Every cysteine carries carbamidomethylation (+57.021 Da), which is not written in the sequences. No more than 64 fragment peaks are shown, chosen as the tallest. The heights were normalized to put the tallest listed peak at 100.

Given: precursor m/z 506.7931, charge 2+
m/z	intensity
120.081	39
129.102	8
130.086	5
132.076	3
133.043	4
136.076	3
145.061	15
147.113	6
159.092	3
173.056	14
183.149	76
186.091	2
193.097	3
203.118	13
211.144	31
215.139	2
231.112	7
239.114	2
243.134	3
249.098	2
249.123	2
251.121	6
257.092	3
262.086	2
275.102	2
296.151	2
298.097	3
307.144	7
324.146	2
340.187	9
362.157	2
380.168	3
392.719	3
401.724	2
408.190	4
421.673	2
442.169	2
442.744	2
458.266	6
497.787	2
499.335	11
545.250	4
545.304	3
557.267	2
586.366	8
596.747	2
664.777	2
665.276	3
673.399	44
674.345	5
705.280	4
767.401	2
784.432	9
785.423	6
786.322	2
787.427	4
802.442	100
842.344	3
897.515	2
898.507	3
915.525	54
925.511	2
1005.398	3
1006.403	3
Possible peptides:
1. PLESSPRVK: 99%
Mods: none; Molecular formula: C44H77N13O14; Calculated mass: 1011.5713 Da; Explained intensity: 66%; Bonds covered: 7 of 8; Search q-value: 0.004; Termini: one end was not made by the enzyme; Residues the ladder does not order: P6-R7
Identified fragments: 802.442 (y7), 183.149 (a2), 915.525 (y8), 673.399 (y6), 211.144 (b2), 499.335 (y4), 784.432 (y7-18), 340.187 (b3), 586.366 (y5), 129.102 (y1-18), 458.266 (y8^2), 147.113 (y1), 130.086 (y1-17), 898.507 (y8-17), 392.719 (y7-18^2), 243.134 (internal LE), 215.139 (internal LE-28), 401.724 (y7^2), 767.401 (b7), 897.515 (y8-18), 497.787 (parent-18^2)

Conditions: Cleaved with trypsin. Data were collected with HCD fragmentation on Orbitrap Exploris 480.